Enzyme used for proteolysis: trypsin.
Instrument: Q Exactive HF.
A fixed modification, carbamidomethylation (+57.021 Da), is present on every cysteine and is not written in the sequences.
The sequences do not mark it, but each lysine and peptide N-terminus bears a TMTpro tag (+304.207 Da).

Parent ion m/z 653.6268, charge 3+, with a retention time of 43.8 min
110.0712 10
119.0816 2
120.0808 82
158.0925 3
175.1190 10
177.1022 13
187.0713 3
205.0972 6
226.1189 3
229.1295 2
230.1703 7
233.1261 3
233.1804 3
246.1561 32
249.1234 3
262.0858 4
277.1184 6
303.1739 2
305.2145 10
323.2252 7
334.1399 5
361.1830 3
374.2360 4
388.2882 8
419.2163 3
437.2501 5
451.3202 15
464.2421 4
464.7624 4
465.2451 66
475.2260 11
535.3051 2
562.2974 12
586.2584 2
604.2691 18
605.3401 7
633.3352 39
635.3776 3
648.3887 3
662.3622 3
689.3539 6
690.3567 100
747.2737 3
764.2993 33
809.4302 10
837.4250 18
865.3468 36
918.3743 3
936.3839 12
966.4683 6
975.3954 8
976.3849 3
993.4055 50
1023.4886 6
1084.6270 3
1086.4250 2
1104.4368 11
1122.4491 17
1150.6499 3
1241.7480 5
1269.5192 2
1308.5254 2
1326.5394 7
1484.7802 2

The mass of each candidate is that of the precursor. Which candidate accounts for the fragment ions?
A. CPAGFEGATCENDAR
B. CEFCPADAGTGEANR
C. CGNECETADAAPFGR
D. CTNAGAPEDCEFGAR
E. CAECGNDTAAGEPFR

Option A.

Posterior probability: 99%
What each peak is:
690.3567 b4
120.0808 immonium F
465.2451 b1
993.4055 y9
633.3352 b3
865.3468 y7
764.2993 y6
246.1561 y2
837.4250 b5
604.2691 y5
1122.4491 y10
177.1022 int. GF-CO
562.2974 b2
936.3839 y8
1104.4368 y10-H2O
475.2260 y4
175.1190 y1
305.2145 tag ion
809.4302 a5
975.3954 y9-H2O
605.3401 a3
1326.5394 y12
966.4683 b6
205.0972 int. GF
1023.4886 b7
277.1184 int. FE
437.2501 a1
334.1399 int. GFE
262.0858 int. TC
361.1830 y3
662.3622 a4
187.0713 int. EG
918.3743 y8-H2O
249.1234 int. FE-CO
976.3849 y9-NH3
747.2737 y6-NH3
158.0925 y1-NH3
226.1189 int. PAG
1269.5192 y11
1308.5254 y12-H2O
229.1295 y2-NH3
586.2584 y5-H2O